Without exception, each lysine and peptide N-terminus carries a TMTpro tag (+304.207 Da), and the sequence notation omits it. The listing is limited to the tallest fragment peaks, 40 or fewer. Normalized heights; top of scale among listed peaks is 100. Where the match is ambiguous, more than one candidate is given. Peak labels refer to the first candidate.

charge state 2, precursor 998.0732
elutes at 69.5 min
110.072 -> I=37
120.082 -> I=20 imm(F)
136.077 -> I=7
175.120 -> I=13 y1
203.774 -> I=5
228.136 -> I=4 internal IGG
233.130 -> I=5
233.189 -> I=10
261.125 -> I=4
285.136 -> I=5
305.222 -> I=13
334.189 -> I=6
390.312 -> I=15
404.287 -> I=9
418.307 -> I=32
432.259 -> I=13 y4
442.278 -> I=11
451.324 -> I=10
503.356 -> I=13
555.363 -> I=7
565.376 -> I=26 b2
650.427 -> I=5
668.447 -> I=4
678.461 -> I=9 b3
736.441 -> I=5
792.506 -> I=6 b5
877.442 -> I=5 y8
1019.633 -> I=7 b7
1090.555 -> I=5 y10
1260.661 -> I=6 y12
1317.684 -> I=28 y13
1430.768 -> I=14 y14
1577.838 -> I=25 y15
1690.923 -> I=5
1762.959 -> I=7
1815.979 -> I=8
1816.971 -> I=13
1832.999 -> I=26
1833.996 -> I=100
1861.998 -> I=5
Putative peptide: LFIGGLNVQTSESGLR
P(correct): 99%
Error: +9.9 ppm | Protein's organism: Mus musculus | Observed mass: 1994.132 Da

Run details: This sample is of Mus musculus origin. Trizol phase separation; XRNAX interphase extraction after 254 nm UV crosslinking, silica purification, RNase A; trypsin digestion, on-column TMT labelling, high-pH fractionation; nano-LC PepMap C18, Q Exactive HF-X, HCD, data-dependent acquisition. Recorded for this sample: material: whole brain. Digestion was done with trypsin. The measurements used Q Exactive HF-X as the mass spectrometer and HCD for fragmentation.